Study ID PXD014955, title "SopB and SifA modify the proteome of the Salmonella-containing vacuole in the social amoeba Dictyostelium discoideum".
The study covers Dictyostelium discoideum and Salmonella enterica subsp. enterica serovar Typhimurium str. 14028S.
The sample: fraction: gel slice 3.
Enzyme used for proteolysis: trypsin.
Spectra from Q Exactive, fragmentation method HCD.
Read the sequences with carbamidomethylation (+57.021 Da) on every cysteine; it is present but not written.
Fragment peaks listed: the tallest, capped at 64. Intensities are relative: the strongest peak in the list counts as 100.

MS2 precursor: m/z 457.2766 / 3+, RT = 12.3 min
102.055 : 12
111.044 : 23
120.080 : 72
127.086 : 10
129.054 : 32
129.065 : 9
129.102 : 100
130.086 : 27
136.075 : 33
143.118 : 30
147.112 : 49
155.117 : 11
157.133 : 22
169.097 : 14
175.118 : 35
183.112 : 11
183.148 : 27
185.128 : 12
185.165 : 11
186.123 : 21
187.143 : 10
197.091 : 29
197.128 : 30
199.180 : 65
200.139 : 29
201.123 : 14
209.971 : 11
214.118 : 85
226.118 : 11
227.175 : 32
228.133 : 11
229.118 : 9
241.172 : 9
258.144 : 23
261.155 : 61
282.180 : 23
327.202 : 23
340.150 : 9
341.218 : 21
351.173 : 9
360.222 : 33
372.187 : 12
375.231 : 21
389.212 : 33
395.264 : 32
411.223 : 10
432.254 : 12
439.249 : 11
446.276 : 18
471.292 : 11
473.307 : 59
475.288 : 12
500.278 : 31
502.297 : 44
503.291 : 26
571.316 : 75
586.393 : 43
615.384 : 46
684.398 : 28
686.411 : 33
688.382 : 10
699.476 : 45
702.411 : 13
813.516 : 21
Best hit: KTGAAAALALLNQK
Posterior probability: 99%
Modified residues: none; Monoisotopic mass: 1368.8089 Da; Precursor error: -0.7 ppm; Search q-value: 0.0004; From protein: Myosin heavy chain kinase C (mhkC, Q8MY12); Position in protein: 5-18; Order not shown by the fragments: K1-A5, N12-Q13
Annotation:
- 129.10: y1-H2O
- 214.12: int. AAA
- 571.32: b7
- 147.11: y1
- 615.38: y5
- 502.30: y4
- 686.41: y6
- 389.21: y3
- 500.28: b6
- 684.40: b8
- 130.09: y1-NH3
- 258.14: y2-NH3
- 327.20: int. AAAL
- 341.22: int. LLN
- 372.19: y3-NH3
- 471.29: y9++